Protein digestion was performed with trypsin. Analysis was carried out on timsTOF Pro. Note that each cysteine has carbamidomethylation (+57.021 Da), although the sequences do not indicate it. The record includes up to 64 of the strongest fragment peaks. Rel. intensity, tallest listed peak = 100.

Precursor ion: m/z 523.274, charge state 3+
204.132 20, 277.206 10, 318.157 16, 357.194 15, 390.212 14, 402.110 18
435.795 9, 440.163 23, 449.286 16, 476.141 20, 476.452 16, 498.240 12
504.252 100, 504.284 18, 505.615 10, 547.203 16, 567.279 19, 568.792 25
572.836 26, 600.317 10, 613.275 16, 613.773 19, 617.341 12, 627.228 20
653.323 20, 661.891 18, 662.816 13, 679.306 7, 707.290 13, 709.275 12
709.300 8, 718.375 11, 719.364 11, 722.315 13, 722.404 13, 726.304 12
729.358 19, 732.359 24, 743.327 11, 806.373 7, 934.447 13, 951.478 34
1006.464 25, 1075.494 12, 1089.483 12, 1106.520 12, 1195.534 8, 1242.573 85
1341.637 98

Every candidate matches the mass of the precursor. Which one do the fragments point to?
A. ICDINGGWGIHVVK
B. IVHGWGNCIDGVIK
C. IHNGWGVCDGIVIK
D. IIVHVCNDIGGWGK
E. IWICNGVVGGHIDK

D fits best.

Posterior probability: 0.99
Peak annotations:
204.132 → y2
390.212 → y3
449.286 → int(IVHV)
504.252 → y5
600.317 → y6-17
613.275 → y11-17^2+
613.773 → y11-17^2+ isotope
617.341 → y6
662.816 → y12-17^2+
719.364 → y13-17^2+
722.404 → b6
732.359 → y7
934.447 → b8-17
951.478 → b8
1242.573 → y11
1341.637 → y12